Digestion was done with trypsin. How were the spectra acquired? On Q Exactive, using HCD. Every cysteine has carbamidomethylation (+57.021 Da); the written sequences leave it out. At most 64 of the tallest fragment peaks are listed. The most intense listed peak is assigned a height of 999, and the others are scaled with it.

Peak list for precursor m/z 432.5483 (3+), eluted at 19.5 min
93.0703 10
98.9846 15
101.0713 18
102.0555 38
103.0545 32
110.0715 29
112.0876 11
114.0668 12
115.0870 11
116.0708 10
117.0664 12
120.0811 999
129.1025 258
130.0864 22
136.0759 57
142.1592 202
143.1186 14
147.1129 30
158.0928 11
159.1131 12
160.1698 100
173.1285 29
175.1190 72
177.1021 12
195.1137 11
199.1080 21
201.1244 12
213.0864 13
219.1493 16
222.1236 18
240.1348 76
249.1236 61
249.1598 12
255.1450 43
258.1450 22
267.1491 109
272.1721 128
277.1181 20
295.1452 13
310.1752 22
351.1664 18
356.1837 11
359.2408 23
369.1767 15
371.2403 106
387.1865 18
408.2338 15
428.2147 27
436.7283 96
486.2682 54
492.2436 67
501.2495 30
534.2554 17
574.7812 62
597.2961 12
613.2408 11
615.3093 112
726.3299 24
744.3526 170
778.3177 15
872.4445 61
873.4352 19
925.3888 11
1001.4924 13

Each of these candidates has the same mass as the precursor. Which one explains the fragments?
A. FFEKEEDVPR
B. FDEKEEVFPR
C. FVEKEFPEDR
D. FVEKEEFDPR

A, namely FFEKEEDVPR.

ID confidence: 0.99
Fragment annotation: {"102.06": "immonium E", "112.09": "immonium R-NH3", "120.08": "immonium F", "158.09": "y1-NH3", "175.12": "y1", "240.13": "internal EK-H2O", "249.12": "internal FE-CO", "255.15": "y2-NH3", "258.15": "internal EK", "267.15": "a2", "272.17": "y2", "277.12": "internal FE", "295.15": "b2", "369.18": "internal EKE-H2O", "371.24": "y3", "387.19": "internal EKE", "428.21": "y7-NH3 2+", "436.73": "y7 2+", "486.27": "y4", "492.24": "y8-H2O 2+", "501.25": "y8 2+", "534.26": "internal FEKE", "574.78": "y9 2+", "597.30": "y5-H2O", "615.31": "y5", "744.35": "y6", "872.44": "y7", "925.39": "b7", "1001.49": "y8"}